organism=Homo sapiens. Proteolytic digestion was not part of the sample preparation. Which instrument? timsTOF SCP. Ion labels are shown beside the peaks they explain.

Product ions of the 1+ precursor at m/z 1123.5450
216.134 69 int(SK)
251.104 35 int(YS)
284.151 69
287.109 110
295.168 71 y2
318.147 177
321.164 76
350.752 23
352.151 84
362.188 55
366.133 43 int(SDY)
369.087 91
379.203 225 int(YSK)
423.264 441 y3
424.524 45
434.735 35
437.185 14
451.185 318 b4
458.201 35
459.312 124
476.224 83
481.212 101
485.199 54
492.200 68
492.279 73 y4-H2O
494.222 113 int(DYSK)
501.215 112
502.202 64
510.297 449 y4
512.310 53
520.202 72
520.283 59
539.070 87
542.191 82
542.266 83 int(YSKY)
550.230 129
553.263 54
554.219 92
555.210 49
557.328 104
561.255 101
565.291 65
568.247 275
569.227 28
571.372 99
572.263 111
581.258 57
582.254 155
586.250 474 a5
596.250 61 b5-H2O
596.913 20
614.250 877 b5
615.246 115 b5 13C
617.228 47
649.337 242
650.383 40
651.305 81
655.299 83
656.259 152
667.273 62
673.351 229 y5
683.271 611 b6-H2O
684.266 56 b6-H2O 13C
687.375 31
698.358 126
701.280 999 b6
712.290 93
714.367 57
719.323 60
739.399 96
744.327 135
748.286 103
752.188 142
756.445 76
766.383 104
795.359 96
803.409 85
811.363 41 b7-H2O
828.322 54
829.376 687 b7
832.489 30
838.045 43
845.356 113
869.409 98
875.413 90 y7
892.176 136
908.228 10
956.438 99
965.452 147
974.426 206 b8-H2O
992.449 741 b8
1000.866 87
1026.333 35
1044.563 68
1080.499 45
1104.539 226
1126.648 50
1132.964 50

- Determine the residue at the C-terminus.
  L/I, that is, leucine or isoleucine.

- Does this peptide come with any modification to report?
  No, nothing to report.

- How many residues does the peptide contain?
  9 residues.

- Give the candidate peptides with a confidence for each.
  FTSDYSKYL [99%]

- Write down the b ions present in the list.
  b4, b5, b6, b7 and b8.

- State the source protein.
  Pro-glucagon (GCG, P01275), residues 58 to 66.